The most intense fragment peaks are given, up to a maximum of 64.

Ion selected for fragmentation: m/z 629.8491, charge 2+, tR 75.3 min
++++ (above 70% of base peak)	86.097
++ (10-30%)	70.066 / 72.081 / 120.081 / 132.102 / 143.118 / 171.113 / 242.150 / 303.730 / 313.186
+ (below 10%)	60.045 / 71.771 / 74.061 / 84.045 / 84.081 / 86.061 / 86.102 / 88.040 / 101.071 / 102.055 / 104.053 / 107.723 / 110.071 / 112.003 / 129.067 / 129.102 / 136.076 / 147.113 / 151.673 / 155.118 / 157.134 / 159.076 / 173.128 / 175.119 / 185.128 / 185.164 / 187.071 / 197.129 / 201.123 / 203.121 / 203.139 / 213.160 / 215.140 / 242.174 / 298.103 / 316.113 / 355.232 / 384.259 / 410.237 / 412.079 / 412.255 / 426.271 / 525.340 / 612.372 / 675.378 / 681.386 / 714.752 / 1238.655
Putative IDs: {"AVAAVLSSIEDAL": "very high"}
PTMs: none
Elemental formula: C55H95N13O20
Precursor error: +1.6 ppm
Cleavages seen: 8 of 12
Source protein: DNA-binding protein HU (FTRO_0011000, A0A3F3H072)
Position in protein: 25-37
Observed mass: 1257.684 Da
Peptide ends: one end was not made by the enzyme
Stretches of unproven order: A1-V2, S8-D11
What each peak is: S immonium = 60.045, V immonium = 72.081, E-H2O immonium = 84.045, L/I immonium = 86.097, D immonium = 88.040, E immonium = 102.055, y1 = 132.102, a2 = 143.118, int(DA-CO) = 159.076, b2 = 171.113, int(LS-CO) = 173.128, y2-H2O = 185.128, int(VL-CO) = 185.164, int(DA) = 187.071, int(LS) = 201.123, y2 = 203.139, int(VL) = 213.160, b3 = 242.150, int(EDA-H2O) = 298.103, b4 = 313.186, int(EDA) = 316.113, int(AAVL) = 355.232, a5 = 384.259, b5 = 412.255, b6 = 525.340, b7 = 612.372, b8-H2O = 681.386

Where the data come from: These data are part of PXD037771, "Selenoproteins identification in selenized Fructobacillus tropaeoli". In terms of species, the sample is from Fructobacillus tropaeoli. Digestion: trypsin. Acquisition: HCD on Q Exactive HF.